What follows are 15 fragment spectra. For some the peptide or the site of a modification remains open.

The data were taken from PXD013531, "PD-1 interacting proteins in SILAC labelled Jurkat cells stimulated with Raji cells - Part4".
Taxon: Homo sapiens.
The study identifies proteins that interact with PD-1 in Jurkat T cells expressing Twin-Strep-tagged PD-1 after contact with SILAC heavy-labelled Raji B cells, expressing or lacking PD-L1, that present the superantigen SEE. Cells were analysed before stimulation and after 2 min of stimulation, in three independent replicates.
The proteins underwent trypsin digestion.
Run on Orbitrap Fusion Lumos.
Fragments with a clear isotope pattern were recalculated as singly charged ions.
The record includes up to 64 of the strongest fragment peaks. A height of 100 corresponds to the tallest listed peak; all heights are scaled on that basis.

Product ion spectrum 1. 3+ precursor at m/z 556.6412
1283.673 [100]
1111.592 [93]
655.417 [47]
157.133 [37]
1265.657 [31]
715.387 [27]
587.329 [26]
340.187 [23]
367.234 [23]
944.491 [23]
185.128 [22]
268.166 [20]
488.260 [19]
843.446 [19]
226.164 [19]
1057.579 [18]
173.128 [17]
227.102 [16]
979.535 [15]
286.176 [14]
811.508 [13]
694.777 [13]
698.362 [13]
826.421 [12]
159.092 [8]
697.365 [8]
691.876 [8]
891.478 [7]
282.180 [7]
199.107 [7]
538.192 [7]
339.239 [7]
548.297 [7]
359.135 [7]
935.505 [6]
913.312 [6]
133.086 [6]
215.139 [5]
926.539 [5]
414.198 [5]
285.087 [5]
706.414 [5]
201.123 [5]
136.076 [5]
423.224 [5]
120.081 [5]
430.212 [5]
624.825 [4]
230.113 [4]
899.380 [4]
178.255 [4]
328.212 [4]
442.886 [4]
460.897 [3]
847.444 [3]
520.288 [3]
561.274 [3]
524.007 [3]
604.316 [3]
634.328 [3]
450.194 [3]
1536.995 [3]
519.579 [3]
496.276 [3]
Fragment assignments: y2 226.164 | y4 488.260 | y5 587.329 | y6 715.387 | y7 843.446 | y8 944.491 | y9 1057.579 | y11 1283.673 | y12(2+) 691.876 | b2 185.128 | b3 286.176 | y6-17 698.362 | y7-17 826.421 | y9-18(2+) 520.288 | y11-18 1265.657 | b3-18 268.166 | b4-18 367.234 | b7-18 706.414 | a2 157.133 | int. TV-28 173.128 | int. PE-28 199.107 | int. TV 201.123 | int. LT 215.139 | int. PE 227.102 | int. TQ 230.113 | int. PEL 340.187 | F immonium 120.081
Candidate: ALTVPELTQQVFDAK(+8.01) - almost certain, 99%
Share of listed intensity explained: 61%
Bonds covered: 10 of 14
From protein: Tubulin beta chain (TUBB, P07437)

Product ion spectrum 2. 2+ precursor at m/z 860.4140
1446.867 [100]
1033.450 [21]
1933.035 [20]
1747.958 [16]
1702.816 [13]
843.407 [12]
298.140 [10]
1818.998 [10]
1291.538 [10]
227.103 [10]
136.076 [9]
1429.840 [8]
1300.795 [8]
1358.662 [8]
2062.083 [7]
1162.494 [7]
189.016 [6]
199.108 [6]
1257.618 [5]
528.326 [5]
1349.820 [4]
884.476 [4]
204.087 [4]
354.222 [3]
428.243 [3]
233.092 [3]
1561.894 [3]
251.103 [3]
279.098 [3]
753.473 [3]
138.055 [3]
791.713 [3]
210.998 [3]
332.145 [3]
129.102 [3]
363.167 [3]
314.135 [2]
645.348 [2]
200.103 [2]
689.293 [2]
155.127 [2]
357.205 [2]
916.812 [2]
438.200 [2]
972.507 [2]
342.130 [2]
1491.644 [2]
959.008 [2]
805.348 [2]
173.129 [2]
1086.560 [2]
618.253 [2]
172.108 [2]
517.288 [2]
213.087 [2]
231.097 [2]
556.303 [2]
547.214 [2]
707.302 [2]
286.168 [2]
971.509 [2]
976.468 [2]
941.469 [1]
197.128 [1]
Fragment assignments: y1 155.127 | y2 286.168 | y3 357.205 | y4 428.243 | y5 556.303 | y8 884.476 | y9 971.509 | b2 200.103 | b3 363.167 | b6-17 618.253 | a2 172.108 | Y immonium 136.076
Candidate: QAYTGNNSSQIQAAMK(+8.01) - highly likely, 90%
Share of listed intensity explained: 9%
Bonds covered: 9 of 15
From protein: Mitochondrial import receptor subunit TOM70 (TOMM70, O94826)

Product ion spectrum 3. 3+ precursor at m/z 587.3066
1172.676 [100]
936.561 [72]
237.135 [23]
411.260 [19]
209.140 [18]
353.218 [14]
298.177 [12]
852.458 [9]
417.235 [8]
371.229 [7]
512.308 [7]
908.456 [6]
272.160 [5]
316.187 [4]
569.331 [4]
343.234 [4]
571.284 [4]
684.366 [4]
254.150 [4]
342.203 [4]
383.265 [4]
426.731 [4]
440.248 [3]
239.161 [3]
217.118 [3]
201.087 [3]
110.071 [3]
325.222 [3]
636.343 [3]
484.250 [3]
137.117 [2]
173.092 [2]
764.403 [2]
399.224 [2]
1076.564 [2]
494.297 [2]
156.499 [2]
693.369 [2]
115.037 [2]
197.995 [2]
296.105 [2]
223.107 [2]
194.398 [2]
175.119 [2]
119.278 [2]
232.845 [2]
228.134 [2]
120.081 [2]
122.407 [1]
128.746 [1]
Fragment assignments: y5 484.250 | y6 571.284 | y7 684.366 | y9 852.458 | y9(2+) 426.731 | b8 636.343 | b9 693.369 | b10 764.403 | b12 908.456
Candidate: R(+10.01)AGGGGGLGAGSPALSGGQGR(+10.01) - highly likely, 90%
Share of listed intensity explained: 9%
Bonds covered: 7 of 20
From protein: Ras-related protein Rab-12 (RAB12, Q6IQ22)

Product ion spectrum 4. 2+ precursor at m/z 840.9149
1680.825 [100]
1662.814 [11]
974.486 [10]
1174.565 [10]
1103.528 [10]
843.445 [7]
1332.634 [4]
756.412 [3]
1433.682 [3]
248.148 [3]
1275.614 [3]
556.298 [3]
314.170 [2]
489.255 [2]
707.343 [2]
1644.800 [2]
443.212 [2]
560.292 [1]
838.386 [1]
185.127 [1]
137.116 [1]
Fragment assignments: y4 556.298 | b2 185.127 | b3 314.170 | b4 443.212 | p 1680.825
Candidate: ALEEAM(+15.99)EQK(+8.01)AELER(+10.01) - more likely than not, 80%

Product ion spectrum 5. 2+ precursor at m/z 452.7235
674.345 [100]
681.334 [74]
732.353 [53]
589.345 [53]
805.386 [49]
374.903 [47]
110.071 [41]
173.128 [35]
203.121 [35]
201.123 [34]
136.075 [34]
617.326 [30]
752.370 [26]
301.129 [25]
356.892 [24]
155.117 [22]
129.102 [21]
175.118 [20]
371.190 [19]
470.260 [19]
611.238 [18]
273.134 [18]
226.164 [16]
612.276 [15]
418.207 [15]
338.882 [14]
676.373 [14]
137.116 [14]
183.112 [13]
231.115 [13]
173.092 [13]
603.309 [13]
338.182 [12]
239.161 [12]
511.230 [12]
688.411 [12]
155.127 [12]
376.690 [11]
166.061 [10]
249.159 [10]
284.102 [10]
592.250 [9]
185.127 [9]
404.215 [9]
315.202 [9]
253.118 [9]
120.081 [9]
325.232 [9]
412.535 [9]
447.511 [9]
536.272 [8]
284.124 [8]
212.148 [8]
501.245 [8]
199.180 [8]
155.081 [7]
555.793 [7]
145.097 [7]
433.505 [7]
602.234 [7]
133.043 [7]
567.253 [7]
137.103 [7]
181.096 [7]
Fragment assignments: y1 185.127 | y3 371.190 | y4 470.260 | y5 617.326 | y6 732.353 | b2 173.092 | b2-18 155.081 | a2 145.097 | F immonium 120.081
Candidate: ATDFVADR(+10.01) - highly likely, 85%
Share of listed intensity explained: 14%
Bonds covered: 5 of 7
From protein: Isocitrate dehydrogenase [NADP], mitochondrial (IDH2, P48735)

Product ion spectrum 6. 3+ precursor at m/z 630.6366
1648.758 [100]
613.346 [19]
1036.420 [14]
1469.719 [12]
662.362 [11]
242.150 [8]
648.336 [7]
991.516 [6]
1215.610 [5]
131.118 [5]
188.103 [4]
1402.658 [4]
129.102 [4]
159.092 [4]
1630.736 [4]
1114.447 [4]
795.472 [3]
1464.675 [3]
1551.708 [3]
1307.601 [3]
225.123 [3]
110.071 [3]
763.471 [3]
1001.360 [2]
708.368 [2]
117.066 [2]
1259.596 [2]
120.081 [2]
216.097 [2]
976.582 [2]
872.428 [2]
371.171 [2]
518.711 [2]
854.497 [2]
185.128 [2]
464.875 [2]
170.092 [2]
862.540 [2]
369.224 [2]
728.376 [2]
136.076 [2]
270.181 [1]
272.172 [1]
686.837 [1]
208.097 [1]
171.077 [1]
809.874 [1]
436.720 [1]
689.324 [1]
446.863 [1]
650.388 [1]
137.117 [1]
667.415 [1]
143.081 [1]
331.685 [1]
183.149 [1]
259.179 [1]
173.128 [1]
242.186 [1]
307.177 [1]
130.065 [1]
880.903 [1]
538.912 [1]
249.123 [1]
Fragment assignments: y2 272.172 | y3 369.224 | y5 613.346 | y5(2+) 307.177 | y6 728.376 | y12(2+) 689.324 | y13 1464.675 | y14 1551.708 | y15 1648.758 | b2 242.150 | y15-18 1630.736 | b2-17 225.123 | F immonium 120.081
Candidate: LQPSSSPENSLDPFPPR + a sodium ion in place of a proton (+21.982 Da) (site open) - highly likely, 90%
From protein: Ataxin-2-like protein (ATXN2L, Q8WWM7)

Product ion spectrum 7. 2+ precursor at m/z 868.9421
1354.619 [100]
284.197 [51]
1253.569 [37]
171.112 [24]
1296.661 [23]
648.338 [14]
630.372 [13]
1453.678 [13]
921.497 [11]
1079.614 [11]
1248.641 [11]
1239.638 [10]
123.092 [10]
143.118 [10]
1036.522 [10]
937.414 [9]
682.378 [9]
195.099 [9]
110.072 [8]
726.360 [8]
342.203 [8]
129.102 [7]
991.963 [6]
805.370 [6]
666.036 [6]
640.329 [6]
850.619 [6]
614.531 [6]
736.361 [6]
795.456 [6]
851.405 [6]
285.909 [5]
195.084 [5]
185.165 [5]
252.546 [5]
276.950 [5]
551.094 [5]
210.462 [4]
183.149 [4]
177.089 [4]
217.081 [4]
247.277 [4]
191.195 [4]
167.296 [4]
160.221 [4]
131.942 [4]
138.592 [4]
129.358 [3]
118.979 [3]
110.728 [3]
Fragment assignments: y6 630.372 | y9 921.497 | y10 1036.522 | y12 1253.569 | y13 1354.619 | y14 1453.678 | b2 171.112 | b3 284.197 | a2 143.118
Candidate: AVLVTGC(+57.02)DSGFGFSLAK(+8.01) - highly likely, 90%
Share of listed intensity explained: 50%
Bonds covered: 7 of 16
From protein: D-beta-hydroxybutyrate dehydrogenase, mitochondrial (BDH1, Q02338)

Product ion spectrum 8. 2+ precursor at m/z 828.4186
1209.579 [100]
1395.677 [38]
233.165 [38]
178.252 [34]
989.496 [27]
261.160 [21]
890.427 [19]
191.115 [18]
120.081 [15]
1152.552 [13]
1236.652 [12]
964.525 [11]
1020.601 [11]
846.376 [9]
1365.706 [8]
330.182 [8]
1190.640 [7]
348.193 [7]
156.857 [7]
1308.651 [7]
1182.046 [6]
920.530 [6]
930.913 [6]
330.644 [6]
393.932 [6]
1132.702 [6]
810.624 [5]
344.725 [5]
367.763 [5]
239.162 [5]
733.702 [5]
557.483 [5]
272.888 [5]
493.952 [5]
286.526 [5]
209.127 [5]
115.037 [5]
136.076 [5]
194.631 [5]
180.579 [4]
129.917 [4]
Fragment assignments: y7 890.427 | y8 989.496 | y9 1152.552 | y10 1209.579 | y11 1308.651 | y12 1395.677 | b2 261.160 | b3 348.193 | b3-18 330.182 | a2 233.165 | F immonium 120.081 | Y immonium 136.076
Candidate: FISVGYVDDTQFVR(+10.01) - highly likely, 90%
Share of listed intensity explained: 57%
Bonds covered: 6 of 13

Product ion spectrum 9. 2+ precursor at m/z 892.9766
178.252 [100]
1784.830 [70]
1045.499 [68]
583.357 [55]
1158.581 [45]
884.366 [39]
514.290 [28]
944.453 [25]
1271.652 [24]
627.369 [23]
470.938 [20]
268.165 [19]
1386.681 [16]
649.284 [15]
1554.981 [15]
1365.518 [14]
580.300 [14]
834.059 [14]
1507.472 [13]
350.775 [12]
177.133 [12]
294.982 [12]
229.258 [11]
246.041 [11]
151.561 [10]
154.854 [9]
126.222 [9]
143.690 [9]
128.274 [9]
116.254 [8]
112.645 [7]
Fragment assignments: y8 944.453 | y9 1045.499 | y10 1158.581 | y11 1271.652 | y12 1386.681 | b5 514.290 | b6 627.369 | b3-18 268.165
Candidate: LTAIDILTTC(+57.02)AADIQR(+10.01) - highly likely, 90%
Share of listed intensity explained: 34%
Bonds covered: 5 of 15
From protein: U5 small nuclear ribonucleoprotein 200 kDa helicase (SNRNP200, O75643)

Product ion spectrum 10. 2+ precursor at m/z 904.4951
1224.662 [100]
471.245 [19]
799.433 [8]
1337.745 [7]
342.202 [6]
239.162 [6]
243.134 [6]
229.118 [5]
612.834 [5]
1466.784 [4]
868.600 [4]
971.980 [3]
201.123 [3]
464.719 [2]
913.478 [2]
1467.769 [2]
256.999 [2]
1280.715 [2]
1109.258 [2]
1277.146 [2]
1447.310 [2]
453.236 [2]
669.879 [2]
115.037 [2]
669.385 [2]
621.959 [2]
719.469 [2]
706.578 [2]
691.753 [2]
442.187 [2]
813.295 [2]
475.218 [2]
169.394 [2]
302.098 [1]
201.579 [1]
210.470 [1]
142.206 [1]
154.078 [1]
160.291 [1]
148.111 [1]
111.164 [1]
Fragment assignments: y6 799.433 | y7 913.478 | y10 1224.662 | y10(2+) 612.834 | y11 1337.745 | y12 1466.784 | b2 229.118 | b3 342.202 | b4 471.245 | b4-18 453.236 | a2 201.123 | int. IE 243.134
Candidate: EVIELPLTNPELFQR(+10.01) - highly likely, 90%
Share of listed intensity explained: 75%
Bonds covered: 6 of 14
From protein: 26S proteasome regulatory subunit 10B (PSMC6, P62333)

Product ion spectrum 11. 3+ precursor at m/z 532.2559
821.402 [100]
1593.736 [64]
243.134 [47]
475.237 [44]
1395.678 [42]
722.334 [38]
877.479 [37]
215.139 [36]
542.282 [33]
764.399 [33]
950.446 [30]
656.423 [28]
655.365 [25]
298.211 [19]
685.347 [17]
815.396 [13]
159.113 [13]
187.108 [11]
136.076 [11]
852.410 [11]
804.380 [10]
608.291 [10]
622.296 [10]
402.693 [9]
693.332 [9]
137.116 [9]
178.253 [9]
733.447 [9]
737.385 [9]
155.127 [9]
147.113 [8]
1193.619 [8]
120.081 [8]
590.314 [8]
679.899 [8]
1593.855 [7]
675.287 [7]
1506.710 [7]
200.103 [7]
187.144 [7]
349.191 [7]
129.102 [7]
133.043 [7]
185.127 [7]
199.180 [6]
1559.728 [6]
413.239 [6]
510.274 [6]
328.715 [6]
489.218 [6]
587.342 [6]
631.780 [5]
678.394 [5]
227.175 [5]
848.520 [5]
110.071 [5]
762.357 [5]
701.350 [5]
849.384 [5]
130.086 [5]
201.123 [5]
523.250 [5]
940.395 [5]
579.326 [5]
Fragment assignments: y1 185.127 | y2 298.211 | y3 413.239 | y4 542.282 | y5 655.365 | y6 815.396 | b6 622.296 | b7 693.332 | b9 940.395 | b8-18 762.357 | H immonium 110.071 | C(cam) immonium 133.043
Candidate: EQHGVAASC(+57.02)LEDLR(+10.01) - highly likely, 90%
Share of listed intensity explained: 15%
Bonds covered: 8 of 13
From protein: DNA fragmentation factor subunit alpha (DFFA, O00273)

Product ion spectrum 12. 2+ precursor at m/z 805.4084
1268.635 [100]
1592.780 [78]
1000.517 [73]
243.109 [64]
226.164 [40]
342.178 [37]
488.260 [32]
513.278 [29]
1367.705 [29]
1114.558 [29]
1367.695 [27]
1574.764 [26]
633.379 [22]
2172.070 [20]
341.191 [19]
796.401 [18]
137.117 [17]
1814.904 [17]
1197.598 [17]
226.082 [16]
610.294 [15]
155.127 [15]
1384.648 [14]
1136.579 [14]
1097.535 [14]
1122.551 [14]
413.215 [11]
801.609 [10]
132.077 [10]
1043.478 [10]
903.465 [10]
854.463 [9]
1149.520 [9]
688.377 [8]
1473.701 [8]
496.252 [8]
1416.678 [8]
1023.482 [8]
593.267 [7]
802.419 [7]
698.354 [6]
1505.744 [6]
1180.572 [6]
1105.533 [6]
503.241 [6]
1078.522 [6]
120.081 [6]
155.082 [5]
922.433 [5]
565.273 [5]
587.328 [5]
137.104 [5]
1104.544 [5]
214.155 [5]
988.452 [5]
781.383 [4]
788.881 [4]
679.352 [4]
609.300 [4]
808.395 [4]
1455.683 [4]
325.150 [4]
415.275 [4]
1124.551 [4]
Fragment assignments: y5 609.300 | y9 1149.520 | y12 1416.678 | y13 1473.701 | y13-18 1455.683 | p-18(2+) 796.401
Candidate: K(+8.01)GPGLYYVDEHGTR(+10.01) - more likely than not, 65%

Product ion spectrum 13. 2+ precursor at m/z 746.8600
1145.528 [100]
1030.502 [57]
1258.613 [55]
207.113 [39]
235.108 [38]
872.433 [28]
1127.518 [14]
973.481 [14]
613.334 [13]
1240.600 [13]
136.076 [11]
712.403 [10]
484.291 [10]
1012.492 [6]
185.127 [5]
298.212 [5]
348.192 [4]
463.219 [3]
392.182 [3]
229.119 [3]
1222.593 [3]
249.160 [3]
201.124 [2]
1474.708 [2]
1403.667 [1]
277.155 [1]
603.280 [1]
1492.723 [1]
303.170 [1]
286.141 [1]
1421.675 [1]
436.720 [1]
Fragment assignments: y1 185.127 | y2 298.212 | y3 484.291 | y4 613.334 | y5 712.403 | y6 872.433 | y6(2+) 436.720 | y7 973.481 | y8 1030.502 | y9 1145.528 | y10 1258.613 | y11 1421.675 | b2 235.108 | b3 348.192 | b4 463.219 | y8-18 1012.492 | y9-18 1127.518 | y10-18 1240.600 | y11-18 1403.667 | b6-18 603.280 | a2 207.113 | p 1492.723 | int. LD-28 201.124 | int. LD 229.119 | int. YL-28 249.160 | int. YL 277.155 | int. LDG 286.141 | int. YLD 392.182 | Y immonium 136.076
Candidate: AYLDGTC(+57.02)VEWLR(+10.01) - almost certain, 99%
Share of listed intensity explained: 99%
Bonds covered: 11 of 11
From protein: HLA class I histocompatibility antigen, A alpha chain (HLA-A, P04439)

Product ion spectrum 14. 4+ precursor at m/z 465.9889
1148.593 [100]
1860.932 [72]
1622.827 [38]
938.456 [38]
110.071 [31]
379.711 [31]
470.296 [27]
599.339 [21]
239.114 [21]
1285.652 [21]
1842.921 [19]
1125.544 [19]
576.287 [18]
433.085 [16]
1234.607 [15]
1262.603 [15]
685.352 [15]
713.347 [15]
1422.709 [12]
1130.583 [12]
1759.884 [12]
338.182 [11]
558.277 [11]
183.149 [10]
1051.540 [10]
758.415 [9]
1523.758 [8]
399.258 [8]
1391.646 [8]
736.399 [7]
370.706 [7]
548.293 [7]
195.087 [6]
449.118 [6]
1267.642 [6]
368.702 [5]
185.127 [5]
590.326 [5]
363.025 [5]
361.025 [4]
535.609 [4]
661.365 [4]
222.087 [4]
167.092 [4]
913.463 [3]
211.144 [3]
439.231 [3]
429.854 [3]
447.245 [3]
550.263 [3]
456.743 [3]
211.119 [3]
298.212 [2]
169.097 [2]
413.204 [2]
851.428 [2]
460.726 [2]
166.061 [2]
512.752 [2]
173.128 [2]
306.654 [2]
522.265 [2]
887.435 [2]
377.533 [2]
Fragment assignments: y1 185.127 | y2 298.212 | y3 399.258 | y4 470.296 | y5 599.339 | y6 736.399 | y6(2+) 368.702 | y7 851.428 | y8 938.456 | y9 1051.540 | y10 1148.593 | y11 1285.652 | y12 1422.709 | y13 1523.758 | y14 1622.827 | y15 1759.884 | b2 239.114 | b3 338.182 | b4 439.231 | b5 576.287 | b6 713.347 | b10 1125.544 | b11 1262.603 | b12 1391.646 | y8-18(2+) 460.726 | y10-18 1130.583 | y11-18 1267.642 | b5-18 558.277 | a2 211.119 | a5 548.293 | a6 685.352 | a11 1234.607 | p 1860.932 | int. PI-28 183.149 | int. PI 211.144 | int. PISD 413.204 | int. PISDH 550.263 | H immonium 110.071
Candidate: THVTHHPISDHEATLR(+10.01) - about even, 50% or THVTHHPLSDHEATLR(+10.01) - about even, 50%
Leucine and isoleucine cannot be told apart here.

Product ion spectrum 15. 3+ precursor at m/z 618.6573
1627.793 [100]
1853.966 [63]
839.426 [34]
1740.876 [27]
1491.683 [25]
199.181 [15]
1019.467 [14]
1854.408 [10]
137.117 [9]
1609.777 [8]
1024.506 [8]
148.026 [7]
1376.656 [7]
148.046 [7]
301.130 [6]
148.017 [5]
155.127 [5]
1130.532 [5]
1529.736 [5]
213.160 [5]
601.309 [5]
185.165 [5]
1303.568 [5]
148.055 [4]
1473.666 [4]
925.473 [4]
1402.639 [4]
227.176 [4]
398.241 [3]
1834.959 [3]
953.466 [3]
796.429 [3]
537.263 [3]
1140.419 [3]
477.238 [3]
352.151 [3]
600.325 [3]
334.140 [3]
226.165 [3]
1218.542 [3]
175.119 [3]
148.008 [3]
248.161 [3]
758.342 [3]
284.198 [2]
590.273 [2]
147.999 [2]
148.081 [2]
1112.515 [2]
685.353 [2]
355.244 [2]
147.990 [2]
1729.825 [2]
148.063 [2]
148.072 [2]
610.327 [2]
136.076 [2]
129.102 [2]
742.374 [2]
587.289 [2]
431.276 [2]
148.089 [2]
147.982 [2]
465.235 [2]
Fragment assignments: y1 155.127 | y2 226.165 | y7 796.429 | y8 925.473 | y12 1376.656 | y13 1491.683 | y14 1627.793 | y15 1740.876 | b2 227.176 | b10(2+) 587.289 | b13 1529.736 | y1-18 137.117 | y13-18 1473.666 | y14-18 1609.777 | a2 199.181 | p 1853.966
Candidate: IIK(+8.01)DGEQHEDLNEVAK(+8.01) - almost certain, 99%
Share of listed intensity explained: 59%
Bonds covered: 10 of 15
From protein: Apoptosis-inducing factor 1, mitochondrial (AIFM1, O95831)